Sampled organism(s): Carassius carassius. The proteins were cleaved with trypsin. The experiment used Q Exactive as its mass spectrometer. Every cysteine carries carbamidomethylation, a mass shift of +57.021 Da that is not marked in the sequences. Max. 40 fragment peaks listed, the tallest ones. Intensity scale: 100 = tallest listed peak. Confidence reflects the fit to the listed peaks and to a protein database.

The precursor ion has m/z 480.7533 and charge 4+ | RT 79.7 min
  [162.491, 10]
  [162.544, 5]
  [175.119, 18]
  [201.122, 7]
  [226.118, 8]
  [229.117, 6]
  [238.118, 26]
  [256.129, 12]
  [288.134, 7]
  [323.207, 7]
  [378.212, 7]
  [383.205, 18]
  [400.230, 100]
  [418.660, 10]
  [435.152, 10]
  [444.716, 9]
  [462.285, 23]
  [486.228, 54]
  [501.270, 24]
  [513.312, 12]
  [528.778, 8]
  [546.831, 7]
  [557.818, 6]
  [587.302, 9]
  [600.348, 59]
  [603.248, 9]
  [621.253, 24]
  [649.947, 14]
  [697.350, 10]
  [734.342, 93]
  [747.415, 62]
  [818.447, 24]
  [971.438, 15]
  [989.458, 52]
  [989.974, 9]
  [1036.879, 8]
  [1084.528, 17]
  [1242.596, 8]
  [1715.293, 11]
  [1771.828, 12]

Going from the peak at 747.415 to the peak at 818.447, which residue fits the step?
Here the gap is 71.032, a match for alanine (A) with its residue mass of 71.037.

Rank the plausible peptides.
CHHSVLPGTIAFSLPQR
Certainty: 0.99

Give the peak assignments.
175.119 [y1 +R]; 400.230 [y3 +PQ]; 513.312 [y4 +L]; 600.348 [y5 +S]; 747.415 [y6 +F]; 818.447 [y7 +A]; 435.152 [b3 +CHH]; 621.253 [b5 +SV]; 734.342 [b6 +L]; 444.716 [b8(2+) +PG]; 989.458 [b9 +T]; 587.302 [b11(2+) +IA]; 383.205 [y3-NH3]; 603.248 [b5-H2O]; 971.438 [b9-H2O]; 486.228 [b9-H2O(2+)]; 1084.528 [b10-H2O]; 201.122 [SL internal]; 226.118 [PQ internal]; 238.118 [PGT-H2O internal]; 256.129 [PGT internal]

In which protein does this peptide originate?
Vesicle-fusing ATPase (nsfa, A0A6P6JLX3, Carassius auratus), residues 51 to 67.

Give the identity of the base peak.
The ion y3 accounts for m/z 400.230: the last 3 residues (PQR), charge 1+.

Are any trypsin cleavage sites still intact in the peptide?
Missed cleavages: none.